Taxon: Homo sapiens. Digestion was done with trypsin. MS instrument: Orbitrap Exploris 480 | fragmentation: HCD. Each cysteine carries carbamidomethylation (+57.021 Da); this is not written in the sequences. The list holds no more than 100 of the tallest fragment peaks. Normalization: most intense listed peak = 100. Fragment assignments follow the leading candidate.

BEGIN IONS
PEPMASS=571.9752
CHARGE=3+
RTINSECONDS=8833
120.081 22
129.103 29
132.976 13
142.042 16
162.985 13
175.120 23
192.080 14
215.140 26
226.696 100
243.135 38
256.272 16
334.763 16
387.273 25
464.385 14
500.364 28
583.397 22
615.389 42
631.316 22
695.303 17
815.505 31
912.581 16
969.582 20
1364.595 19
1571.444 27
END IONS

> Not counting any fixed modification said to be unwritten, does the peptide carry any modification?
No, nothing to report.

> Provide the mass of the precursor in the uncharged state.
Subtract 1.00728 from the m/z and multiply the result by 3: 1712.904 Da.

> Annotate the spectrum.
175.120 [y1] | 387.273 [y3] | 500.364 [y4] | 615.389 [y5] | 815.505 [y7] | 969.582 [y9] | 243.135 [b2] | 215.140 [a2]

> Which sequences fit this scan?
IELEEMGPSLDLVLR - 99%

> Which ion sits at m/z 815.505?
Peak at m/z 815.505, assigned y7: the last 7 residues (SLDLVLR), charge 1+.